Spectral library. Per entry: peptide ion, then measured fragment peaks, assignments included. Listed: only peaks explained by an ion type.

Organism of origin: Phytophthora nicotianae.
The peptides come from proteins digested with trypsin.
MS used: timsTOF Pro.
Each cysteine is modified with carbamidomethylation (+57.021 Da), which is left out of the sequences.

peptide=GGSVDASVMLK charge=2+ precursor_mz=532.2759
(260.198, 2)(y2) (391.242, 4)(y3) (469.202, 2)(b6-18) (523.771, 2)(precursor-17(2+)) (577.339, 12)(y5)
(648.377, 23)(y6) (763.402, 100)(y7) (862.471, 19)(y8) (949.494, 10)(y9)
Conf.: 0.99

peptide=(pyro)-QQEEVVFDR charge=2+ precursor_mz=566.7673
(240.102, 8)(b2) (241.083, 1)(int EE-18) (259.093, 5)(int EE) (352.115, 9)(b3-17) (369.143, 21)(b3)
(437.219, 64)(y3) (447.224, 2)(y7(2+)) (470.189, 6)(a4) (480.176, 3)(b4-18) (481.164, 7)(b4-17)
(498.189, 43)(b4) (536.285, 100)(y4) (579.240, 4)(b5-18) (597.252, 21)(b5) (635.354, 90)(y5)
(696.320, 3)(b6) (764.401, 38)(y6) (875.434, 6)(y7-18) (893.440, 33)(y7) (1003.478, 2)(y8-18)
Conf.: 0.99